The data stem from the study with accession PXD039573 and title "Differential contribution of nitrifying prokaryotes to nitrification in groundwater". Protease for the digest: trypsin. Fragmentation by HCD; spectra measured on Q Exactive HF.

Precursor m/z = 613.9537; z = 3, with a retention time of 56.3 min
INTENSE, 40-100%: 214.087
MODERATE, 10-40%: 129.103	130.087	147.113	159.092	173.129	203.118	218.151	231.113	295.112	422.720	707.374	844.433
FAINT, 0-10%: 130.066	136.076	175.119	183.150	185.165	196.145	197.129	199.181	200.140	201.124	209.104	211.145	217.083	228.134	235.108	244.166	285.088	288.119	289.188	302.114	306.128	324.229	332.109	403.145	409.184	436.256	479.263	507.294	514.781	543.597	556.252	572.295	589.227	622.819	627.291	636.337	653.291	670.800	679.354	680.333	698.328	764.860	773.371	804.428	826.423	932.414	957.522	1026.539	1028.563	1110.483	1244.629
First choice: FM(ox)WDTDAIHAEAFAAK (0.99)
Modifications: oxidation on M2; Chemical formula: C84H118N20O25S; Precursor mass error: +5.2 ppm; Explained intensity: 56%; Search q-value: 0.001; Neutral mass: 1838.839 Da
Explained peaks: 129.103 = y1-H2O, 130.087 = y1-NH3, 147.113 = y1, 159.092 = Imm-W, 200.140 = y2-H2O, 201.124 = y2-NH3, 209.104 = int HA, 217.083 = int DT, 218.151 = y2, 231.113 = b2-CH4SO, 288.119 = int TDA, 289.188 = y3, 295.112 = b2, 302.114 = int WD, 332.109 = int DTD, 403.145 = int DTDA, 409.184 = int HAEA, 422.720 = y8++, 436.256 = y4, 479.263 = y9++, 507.294 = y5, 514.781 = y10++, 572.295 = y11++, 622.819 = y12++, 636.337 = y6, 680.333 = y13++, 707.374 = y7, 764.860 = y14-NH3++, 773.371 = y14++, 826.423 = y8-H2O, 844.433 = y8, 932.414 = b8-CH4SO, 957.522 = y9, 1028.563 = y10, 1244.629 = y12